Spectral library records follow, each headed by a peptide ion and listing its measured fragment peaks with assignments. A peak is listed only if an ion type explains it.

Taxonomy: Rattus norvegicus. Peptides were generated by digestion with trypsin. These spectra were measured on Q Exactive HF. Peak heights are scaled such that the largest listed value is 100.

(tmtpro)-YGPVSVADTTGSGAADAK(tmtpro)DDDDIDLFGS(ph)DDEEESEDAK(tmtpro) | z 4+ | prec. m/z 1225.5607
120.0806 (9) (Imm-F)
305.2138 (17) (whole tag)
451.3194 (85) (y1)
468.2769 (35) (b1)
522.3563 (73) (y2)
525.2986 (33) (b2)
637.3829 (82) (y3)
693.4235 (10) (a4)
721.4194 (83) (b4)
766.4268 (44) (y4)
790.4404 (83) (b5-H2O)
808.4512 (84) (b5)
853.4572 (100) (y5)
889.5091 (69) (b6-H2O)
907.5192 (59) (b6)
978.5573 (72) (b7)
982.4997 (57) (y6)
1093.5897 (55) (b8)
1111.5410 (33) (y7)
1194.6331 (42) (b9)
1240.5865 (14) (y8)
1277.6700 (45) (b10-H2O)
1295.6783 (16) (b10)
1334.6873 (27) (b11-H2O)
1355.6143 (11) (y9)
1439.7312 (12) (b12)
1567.7816 (9) (b14)
1596.6812 (37) (y12-H3PO4)
1743.7509 (29) (y13-H3PO4)
2257.1946 (28) (b18)
2372.2183 (21) (b19)
2487.2405 (13) (b20)
2602.2751 (17) (b21)
2699.2976 (12) (b22-H2O)
2717.3000 (51) (b22)
2927.3955 (17) (b24-H2O)
2945.4087 (84) (b24)
3048.3994 (10) (y22-H3PO4)
3058.4961 (40) (b25)
3163.4199 (10) (y23-H3PO4)
3205.5645 (21) (b26)
Confidence: 99%